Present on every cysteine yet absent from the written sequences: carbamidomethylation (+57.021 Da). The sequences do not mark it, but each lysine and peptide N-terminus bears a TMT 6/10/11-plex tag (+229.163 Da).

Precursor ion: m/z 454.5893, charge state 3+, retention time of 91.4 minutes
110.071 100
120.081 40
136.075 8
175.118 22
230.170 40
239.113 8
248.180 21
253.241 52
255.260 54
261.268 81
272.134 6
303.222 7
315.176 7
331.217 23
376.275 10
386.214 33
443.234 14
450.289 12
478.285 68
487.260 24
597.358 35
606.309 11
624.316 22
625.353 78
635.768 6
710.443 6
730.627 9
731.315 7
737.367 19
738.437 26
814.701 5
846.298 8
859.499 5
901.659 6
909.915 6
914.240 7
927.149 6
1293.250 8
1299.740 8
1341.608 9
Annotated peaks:
- 175.118: y1 +R
- 386.214: y3 +PN
- 487.260: y4 +T
- 624.316: y5 +H
- 331.217: b1 +T
- 478.285: b2 +F
- 625.353: b3 +F
- 738.437: b4 +I
- 272.134: y2-NH3
- 606.309: y5-H2O
- 303.222: a1
- 450.289: a2
- 597.358: a3
- 710.443: a4
- 239.113: internal HT
- 110.071: imm(H)
- 120.081: imm(F)
- 230.170: whole tag
Rank 1: TFFIHTPNR
Assignment confidence: firm, 99%
Modifications: only the fixed ones; Chemical formula: C61[13C]4H97N16[15N]O15; Calculated mass: 1360.7455 Da; Mass error: +0.4 ppm; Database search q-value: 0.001; From protein: 3-phosphoinositide-dependent protein kinase 1 (MGAL_10B078445, A0A8B6HLU0); Protein positions: 429-437; Taxon: Mytilus galloprovincialis; Observed mass: 1360.746 Da

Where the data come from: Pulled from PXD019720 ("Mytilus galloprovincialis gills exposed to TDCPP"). Species sampled: Mytilus galloprovincialis. The sample: run type: fraction series; material: gills; mixed conditions: control, solvent control (acetone) and TDCPP 10 µg/L at 7 and 28 days; extract: high pH reversed-phase peptide fraction; fraction: fraction 8. The protease here was trypsin. MS instrument: LTQ Orbitrap Elite.